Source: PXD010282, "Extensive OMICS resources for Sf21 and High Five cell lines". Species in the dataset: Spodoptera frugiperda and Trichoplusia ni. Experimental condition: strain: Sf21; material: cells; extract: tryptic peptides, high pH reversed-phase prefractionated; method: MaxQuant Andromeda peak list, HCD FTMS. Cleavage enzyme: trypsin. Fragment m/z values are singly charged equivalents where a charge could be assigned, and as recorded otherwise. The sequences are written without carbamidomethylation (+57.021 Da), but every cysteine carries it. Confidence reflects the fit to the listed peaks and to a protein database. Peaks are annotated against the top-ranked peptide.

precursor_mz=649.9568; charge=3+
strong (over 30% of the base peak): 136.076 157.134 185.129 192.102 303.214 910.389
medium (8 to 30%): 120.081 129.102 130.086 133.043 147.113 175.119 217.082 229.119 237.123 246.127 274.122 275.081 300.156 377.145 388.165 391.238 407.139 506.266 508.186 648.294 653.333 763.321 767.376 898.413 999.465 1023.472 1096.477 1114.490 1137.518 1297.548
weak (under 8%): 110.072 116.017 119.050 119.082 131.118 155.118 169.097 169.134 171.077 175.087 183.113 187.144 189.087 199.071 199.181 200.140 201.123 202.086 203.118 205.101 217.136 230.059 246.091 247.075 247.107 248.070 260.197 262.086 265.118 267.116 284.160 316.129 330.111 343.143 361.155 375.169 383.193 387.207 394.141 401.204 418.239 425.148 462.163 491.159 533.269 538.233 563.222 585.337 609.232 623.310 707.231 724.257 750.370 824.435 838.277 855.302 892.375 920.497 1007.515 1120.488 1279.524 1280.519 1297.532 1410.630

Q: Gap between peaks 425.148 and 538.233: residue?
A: The observed gap, 113.085, agrees with the residue mass of leucine or isoleucine (L/I), 113.084.

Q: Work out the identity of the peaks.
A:
175.119	y1 +R
303.214	y2 +K
418.239	y3 +D
533.269	y4 +D
648.294	y5 +D
763.321	y6 +D
910.389	y7 +F
1023.472	y8 +L
1137.518	y9 +N
1297.548	y10 +C
1410.630	y11 +I
265.118	b2 +YT
425.148	b3 +C
538.233	b4 +L
892.375	y7-H2O
1120.488	y9-NH3
1280.519	y10-NH3
247.107	b2-H2O
407.139	b3-H2O
237.123	a2
375.169	internal TCL
387.207	internal CLI
388.165	internal ICN
120.081	F immonium
133.043	C(cam) immonium
136.076	Y immonium

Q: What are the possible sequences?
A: YTCLICNLFDDDDKR
Match confidence: near certain, 99%

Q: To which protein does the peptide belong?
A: RING finger and CHY zinc finger domain-containing protein 1 isoform X1 (LOC118266374, A0A9R0D065, Spodoptera frugiperda), residues 92 to 106 (other genes whose proteins hold it: 2).

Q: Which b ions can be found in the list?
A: b2, b3 and b4.